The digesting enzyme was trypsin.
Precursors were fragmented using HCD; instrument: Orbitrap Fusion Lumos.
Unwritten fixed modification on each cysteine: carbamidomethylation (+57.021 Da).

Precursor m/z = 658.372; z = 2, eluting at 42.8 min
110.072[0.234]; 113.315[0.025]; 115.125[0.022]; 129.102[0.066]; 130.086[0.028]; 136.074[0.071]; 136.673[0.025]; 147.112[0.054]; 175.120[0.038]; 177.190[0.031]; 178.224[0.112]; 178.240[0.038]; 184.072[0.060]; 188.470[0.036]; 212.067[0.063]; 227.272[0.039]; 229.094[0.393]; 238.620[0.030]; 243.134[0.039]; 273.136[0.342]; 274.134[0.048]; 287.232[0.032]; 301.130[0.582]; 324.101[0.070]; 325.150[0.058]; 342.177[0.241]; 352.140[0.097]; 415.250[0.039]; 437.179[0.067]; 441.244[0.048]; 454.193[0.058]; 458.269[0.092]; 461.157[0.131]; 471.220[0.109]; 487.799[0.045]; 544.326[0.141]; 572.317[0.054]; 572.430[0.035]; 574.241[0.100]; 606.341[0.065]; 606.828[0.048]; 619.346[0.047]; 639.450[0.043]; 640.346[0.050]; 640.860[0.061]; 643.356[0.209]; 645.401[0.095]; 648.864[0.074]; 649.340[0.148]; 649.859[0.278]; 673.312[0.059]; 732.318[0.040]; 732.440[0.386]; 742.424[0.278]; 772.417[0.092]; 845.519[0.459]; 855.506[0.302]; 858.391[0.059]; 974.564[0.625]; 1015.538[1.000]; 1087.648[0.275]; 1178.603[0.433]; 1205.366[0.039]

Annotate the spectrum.
147.112 → y(1) +K
645.401 → y(5)
732.440 → y(6) +S
845.519 → y(7) +L
974.564 → y(8) +E
1087.648 → y(9) +L
544.326 → y(9)^2
229.094 → b(2) +NN
342.177 → b(3) +L
471.220 → b(4) +E
129.102 → y(1)-H2O
130.086 → y(1)-NH3
212.067 → b(2)-NH3
325.150 → b(3)-NH3
454.193 → b(4)-NH3
649.859 → p-NH3^2

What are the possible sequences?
{"NNLELSTQLRK": "near certain, 99%"}
Apparently also in the isolation window: HYCIVANPVSR [z=2] - y(1) 175.120, b(2) 301.130, y(4) 458.269, b(3) 461.157, y(5) 572.317, b(4) 574.241, y(6) 643.356, b(5) 673.312, y(7) 742.424, y(8) 855.506, b(7) 858.391, y(9) 1015.538, y(10) 1178.603